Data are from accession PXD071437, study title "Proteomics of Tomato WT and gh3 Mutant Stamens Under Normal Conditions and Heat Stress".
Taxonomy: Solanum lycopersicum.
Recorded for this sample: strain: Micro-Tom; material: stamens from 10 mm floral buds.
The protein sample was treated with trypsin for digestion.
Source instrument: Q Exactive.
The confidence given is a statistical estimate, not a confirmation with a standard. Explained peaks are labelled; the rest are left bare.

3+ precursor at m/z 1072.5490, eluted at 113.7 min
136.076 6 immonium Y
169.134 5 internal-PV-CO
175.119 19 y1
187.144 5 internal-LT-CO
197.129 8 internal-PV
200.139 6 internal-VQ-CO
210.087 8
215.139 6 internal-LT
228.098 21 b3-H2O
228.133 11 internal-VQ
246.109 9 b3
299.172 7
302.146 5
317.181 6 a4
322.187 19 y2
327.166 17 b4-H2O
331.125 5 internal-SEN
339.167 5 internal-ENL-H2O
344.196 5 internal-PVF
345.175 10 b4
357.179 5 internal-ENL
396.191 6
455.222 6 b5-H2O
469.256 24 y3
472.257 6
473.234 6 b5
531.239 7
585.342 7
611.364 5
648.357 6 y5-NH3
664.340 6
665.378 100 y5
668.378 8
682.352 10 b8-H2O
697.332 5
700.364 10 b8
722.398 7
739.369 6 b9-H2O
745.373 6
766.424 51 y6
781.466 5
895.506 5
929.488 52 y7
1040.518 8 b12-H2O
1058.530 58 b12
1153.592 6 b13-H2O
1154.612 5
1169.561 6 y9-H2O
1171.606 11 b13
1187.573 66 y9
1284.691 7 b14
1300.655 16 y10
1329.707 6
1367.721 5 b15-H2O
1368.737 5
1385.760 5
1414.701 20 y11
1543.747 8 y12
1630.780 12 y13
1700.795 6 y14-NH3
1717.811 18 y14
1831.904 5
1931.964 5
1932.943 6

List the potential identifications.
GSTVQGGLGPFGLLTLSSENLEEYTPVFFR
Chance of being right: 0.99